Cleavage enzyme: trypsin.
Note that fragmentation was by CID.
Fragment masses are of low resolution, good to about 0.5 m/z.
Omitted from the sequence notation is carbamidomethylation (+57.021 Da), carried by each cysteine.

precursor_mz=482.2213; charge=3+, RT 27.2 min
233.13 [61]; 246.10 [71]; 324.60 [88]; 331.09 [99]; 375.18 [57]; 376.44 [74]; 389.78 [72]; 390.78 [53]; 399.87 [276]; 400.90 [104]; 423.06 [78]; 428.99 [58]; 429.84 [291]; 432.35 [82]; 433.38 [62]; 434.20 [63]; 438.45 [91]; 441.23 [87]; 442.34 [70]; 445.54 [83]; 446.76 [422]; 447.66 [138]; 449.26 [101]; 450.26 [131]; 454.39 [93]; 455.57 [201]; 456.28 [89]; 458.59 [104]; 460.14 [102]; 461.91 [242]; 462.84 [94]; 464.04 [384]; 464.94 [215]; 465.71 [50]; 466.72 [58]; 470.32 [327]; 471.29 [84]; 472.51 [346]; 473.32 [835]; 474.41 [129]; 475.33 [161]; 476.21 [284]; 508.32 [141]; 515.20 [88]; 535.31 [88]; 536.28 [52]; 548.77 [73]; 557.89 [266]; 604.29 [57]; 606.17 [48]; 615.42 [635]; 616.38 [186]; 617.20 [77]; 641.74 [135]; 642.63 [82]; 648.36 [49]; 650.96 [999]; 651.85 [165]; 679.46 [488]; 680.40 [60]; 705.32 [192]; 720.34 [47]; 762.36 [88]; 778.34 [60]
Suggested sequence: SGADVHTELCEAR - almost certain, 99%
Modified residues: only the fixed ones
Molecular formula: C57H93N19O23S
Calculated monoisotopic mass: 1443.6412 Da
Mass error: +0.6 ppm
Share of listed intensity explained: 31%
Bond coverage: 9 of 12
Neutral mass: 1443.642 Da
Identified fragments: 246.10 y2; 331.09 b4; 375.18 y3; 446.76 b9-18^2; 508.32 y8^2; 535.31 y4; 557.89 y9^2; 615.42 y10^2; 648.36 y5; 650.96 y11^2; 679.46 y12^2